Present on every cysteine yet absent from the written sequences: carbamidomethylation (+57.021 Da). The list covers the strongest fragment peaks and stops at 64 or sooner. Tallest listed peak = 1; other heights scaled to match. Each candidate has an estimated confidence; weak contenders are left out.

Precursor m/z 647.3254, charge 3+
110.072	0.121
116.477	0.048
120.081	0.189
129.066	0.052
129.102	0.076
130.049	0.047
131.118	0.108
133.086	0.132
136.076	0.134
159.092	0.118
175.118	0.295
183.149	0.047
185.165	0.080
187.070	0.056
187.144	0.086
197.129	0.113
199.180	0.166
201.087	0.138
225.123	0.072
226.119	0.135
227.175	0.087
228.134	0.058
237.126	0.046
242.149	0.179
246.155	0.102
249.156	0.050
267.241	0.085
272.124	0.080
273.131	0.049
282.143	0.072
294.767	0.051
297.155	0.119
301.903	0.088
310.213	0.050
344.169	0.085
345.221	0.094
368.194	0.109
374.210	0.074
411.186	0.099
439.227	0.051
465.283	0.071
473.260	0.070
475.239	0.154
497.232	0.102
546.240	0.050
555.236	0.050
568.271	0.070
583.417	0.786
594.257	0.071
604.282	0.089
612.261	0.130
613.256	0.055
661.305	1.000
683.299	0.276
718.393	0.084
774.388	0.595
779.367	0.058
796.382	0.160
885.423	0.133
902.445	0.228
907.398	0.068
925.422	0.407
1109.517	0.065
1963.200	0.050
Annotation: 159.092 (imm. W); 175.118 (y1); 187.070 (int(GE)); 201.087 (int(AE)); 226.119 (int(PQ)); 242.149 (int(LQ)); 272.124 (int(AAE)); 297.155 (b3); 344.169 (y2-NH3); 368.194 (b4); 439.227 (b5); 475.239 (y3); 497.232 (int(PQAAE)); 568.271 (b6); 604.282 (y4); 612.261 (int(PQAAED)); 661.305 (y5); 683.299 (b7); 774.388 (y6); 796.382 (b8); 885.423 (y7-NH3); 902.445 (y7); 925.422 (b9)
Best match: APQAAEDLELQLGENWR
Posterior probability: 99%
Modified residues: none
Monoisotopic mass: 1938.9436 Da
Share of listed intensity explained: 54%
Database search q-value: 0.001
Measured neutral mass: 1938.954 Da
Order not shown by the fragments: A1-Q3, N15-W16

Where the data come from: Proteins were digested with trypsin. Fragment spectra were generated by HCD and measured on Q Exactive.